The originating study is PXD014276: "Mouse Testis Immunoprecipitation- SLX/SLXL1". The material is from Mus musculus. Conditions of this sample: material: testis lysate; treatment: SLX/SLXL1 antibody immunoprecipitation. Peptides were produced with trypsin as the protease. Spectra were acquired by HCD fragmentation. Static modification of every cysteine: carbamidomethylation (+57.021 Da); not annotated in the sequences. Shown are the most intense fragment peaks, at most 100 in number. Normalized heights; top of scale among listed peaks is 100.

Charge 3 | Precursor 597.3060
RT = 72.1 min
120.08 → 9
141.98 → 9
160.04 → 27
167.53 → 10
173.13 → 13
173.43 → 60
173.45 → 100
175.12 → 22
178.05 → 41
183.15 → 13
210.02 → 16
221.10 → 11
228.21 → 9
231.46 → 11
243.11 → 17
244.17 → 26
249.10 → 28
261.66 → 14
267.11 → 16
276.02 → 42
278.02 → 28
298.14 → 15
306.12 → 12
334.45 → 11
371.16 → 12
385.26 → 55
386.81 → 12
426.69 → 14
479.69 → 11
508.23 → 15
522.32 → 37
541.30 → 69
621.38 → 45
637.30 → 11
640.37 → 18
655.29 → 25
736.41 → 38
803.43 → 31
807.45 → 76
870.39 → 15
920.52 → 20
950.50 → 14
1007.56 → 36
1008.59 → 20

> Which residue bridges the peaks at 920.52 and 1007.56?
For a gap of 87.04, the match is serine (S), with residue mass 87.03.

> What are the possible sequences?
EHGMTVQSIADVHPIR (0.99)

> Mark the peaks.
175.12 y1; 385.26 y3; 522.32 y4; 261.66 y4++; 621.38 y5; 736.41 y6; 807.45 y7; 920.52 y8; 1007.56 y9; 267.11 b2; 655.29 b6; 870.39 b8; 249.10 b2-H2O; 306.12 b3-H2O; 426.69 b8-H2O++

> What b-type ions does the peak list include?
b2, b6 and b8.

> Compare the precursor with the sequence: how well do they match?
Using the theoretical m/z of 597.3053, one obtains an error of +1.2 ppm.

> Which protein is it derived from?
Phosphorylase b kinase regulatory subunit alpha, liver isoform (Phka2, Q8BWJ3), residues 457 to 472.